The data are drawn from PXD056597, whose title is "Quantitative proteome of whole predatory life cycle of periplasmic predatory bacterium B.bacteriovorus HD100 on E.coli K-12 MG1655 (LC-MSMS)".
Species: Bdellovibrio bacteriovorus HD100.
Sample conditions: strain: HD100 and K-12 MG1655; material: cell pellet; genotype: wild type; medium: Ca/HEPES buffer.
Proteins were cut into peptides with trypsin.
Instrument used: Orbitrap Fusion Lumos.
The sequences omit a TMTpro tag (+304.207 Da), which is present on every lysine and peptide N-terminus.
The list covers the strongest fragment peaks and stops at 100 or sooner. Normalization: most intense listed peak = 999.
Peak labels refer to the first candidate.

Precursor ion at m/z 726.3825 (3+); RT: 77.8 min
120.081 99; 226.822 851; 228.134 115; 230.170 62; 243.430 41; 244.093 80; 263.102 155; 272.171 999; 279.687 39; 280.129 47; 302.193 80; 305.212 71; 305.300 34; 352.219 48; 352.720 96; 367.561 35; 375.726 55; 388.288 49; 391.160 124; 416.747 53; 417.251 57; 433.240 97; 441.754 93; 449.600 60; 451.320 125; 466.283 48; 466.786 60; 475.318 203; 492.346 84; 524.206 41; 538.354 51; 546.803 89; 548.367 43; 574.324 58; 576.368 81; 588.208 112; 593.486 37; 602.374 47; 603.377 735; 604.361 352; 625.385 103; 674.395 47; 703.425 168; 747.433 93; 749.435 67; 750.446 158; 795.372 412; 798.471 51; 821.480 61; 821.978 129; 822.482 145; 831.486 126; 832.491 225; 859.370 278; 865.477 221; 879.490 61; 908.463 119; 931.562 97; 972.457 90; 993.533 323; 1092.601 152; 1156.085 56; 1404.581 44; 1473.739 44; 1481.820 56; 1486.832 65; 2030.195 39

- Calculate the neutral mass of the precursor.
  2176.126 Da, obtained as 3 × (m/z − 1.00728).

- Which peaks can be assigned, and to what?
  m/z 120.081: imm(F)
m/z 272.171: y2
m/z 305.212: cleaved tag
m/z 391.160: internal QFD
m/z 475.318: b2
m/z 588.208: internal PGM[+15.9949]GND
m/z 603.377: b3
m/z 750.446: b4
m/z 795.372: y8-CH4SO
m/z 859.370: y8
m/z 865.477: b5
m/z 908.463: y16++
m/z 972.457: y9
m/z 993.533: b6
m/z 1092.601: b7

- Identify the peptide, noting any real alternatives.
  GLQFDQVILPGM[+15.9949]GNDPR
Est. probability: 0.99
Runners-up: none in contention

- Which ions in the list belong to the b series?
  b2, b3, b4, b5, b6 and b7.

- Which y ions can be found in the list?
  y2, y8, y9 and y16.

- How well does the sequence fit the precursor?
  The m/z should be 726.3830 in theory, so the error is -0.7 ppm.

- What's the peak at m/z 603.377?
  The ion b3 accounts for m/z 603.377: the first 3 residues (GLQ), charge 1+.